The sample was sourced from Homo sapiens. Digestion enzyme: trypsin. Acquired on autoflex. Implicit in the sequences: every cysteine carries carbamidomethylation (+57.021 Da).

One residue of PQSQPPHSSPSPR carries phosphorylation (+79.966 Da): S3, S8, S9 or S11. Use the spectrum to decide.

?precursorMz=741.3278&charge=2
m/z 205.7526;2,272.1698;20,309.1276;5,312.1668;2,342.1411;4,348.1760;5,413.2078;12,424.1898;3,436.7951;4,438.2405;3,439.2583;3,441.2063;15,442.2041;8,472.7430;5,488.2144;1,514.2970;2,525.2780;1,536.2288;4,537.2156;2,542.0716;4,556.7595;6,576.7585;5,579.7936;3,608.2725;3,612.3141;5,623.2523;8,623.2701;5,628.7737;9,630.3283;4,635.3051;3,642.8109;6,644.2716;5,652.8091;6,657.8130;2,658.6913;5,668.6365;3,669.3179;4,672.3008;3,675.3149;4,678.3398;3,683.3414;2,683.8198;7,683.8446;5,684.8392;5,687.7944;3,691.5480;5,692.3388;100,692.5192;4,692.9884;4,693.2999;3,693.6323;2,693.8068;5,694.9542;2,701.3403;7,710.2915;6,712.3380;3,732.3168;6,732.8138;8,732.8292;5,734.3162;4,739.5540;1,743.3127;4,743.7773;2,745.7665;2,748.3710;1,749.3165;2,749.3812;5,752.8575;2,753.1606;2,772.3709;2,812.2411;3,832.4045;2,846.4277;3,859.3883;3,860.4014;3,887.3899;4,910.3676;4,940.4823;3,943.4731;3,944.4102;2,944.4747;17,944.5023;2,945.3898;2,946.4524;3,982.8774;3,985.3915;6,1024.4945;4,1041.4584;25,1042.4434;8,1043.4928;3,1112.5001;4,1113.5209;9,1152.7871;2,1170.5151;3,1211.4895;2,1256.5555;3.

A fit to y_4 at 536.2288, b_9 at 946.4524 and b_10 at 1043.4928 is obtained with S11 and not with S9. Putting the modification on S11 matches y_4 at 536.2288, y_5 at 623.2523 and b_10 at 1043.4928; putting it on S8 does not. Fits S11, not S3: b_4 at 441.2063, y_5 at 623.2523 and y_9 at 1041.4584. Assigned site S11: PQSQPPHSSPS[Phospho]PR.

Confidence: very strong
Fragment annotation: 692.34 (parent-98^2+), 1041.46 (y_9), 272.17 (y_2), 441.21 (b_4), 628.77 (y_11^2+), 732.81 (parent-17^2+), 623.25 (y_5), 556.76 (b_11-98^2+), 732.32 (parent-18^2+), 710.29 (y_6), 612.31 (y_6-98), 749.38 (y_7-98), 536.23 (y_4), 1112.50 (b_11-98), 424.19 (b_4-17), 943.47 (y_9-98), 579.79 (y_11-98^2+), 1256.56 (y_11), 635.31 (b_6), 846.43 (y_8-98), 1043.49 (b_10), 946.45 (b_9), 438.24 (y_4-98), 944.41 (y_8), 772.37 (b_7), 525.28 (y_5-98)